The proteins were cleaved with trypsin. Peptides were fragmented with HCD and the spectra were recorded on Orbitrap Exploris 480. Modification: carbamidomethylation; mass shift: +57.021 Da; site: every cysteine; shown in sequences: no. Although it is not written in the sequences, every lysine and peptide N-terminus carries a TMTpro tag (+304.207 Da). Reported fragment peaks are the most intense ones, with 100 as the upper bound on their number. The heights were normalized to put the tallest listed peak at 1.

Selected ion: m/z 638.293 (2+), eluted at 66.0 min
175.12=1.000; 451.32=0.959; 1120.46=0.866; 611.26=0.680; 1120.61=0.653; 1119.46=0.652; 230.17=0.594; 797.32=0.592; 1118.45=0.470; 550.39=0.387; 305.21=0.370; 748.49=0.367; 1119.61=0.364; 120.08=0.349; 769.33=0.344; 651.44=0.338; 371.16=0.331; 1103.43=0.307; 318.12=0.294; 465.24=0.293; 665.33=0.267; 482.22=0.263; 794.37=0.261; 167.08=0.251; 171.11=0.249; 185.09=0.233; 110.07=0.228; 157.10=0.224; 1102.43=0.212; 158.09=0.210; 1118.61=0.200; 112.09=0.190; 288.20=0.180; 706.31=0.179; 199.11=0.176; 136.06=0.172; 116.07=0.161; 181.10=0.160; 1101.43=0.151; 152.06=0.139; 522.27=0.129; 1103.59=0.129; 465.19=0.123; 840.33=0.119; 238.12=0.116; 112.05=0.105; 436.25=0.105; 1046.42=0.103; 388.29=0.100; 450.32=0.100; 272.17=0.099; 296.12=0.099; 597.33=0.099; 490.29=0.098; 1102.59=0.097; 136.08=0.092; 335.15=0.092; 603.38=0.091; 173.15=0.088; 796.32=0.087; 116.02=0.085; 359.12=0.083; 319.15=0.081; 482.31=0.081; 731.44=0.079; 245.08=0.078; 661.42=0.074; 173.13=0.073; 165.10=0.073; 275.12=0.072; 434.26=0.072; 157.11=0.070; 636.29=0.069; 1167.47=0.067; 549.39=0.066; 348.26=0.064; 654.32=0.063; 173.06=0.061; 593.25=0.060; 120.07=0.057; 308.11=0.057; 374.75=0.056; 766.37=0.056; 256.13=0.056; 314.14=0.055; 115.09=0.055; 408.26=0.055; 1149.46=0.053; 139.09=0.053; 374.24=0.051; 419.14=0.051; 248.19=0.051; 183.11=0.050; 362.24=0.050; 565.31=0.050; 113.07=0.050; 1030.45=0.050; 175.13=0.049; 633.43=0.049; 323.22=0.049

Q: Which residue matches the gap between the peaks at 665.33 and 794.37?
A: The observed gap, 129.04, agrees with the residue mass of glutamate (E), 129.04.

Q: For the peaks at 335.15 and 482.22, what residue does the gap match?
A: The spacing of 147.07 matches phenylalanine (F), whose residue mass is 147.07.

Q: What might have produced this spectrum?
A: MGGDEFCR, firm, 99%

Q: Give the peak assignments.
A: 112.09: immonium R-NH3 | 120.08: immonium F | 157.11: y1-H2O | 158.09: y1-NH3 | 175.12: y1 | 305.21: whole tag | 318.12: y2-NH3 | 335.15: y2 | 359.12: internal-GGDE | 408.26: a1 | 436.25: b1 | 465.19: y3-NH3 | 482.22: y3 | 593.25: y4-H2O | 611.26: y4 | 665.33: b4 | 766.37: a5 | 794.37: b5 | 840.33: y7
Further peaks fit a co-eluting peptide: CGDCPSADPTVK [z=3] - 451.32: y1 | 522.27: b2 | 550.39: y2 | 651.44: y3 | 748.49: y4 | 797.32: b4 | 1167.47: b8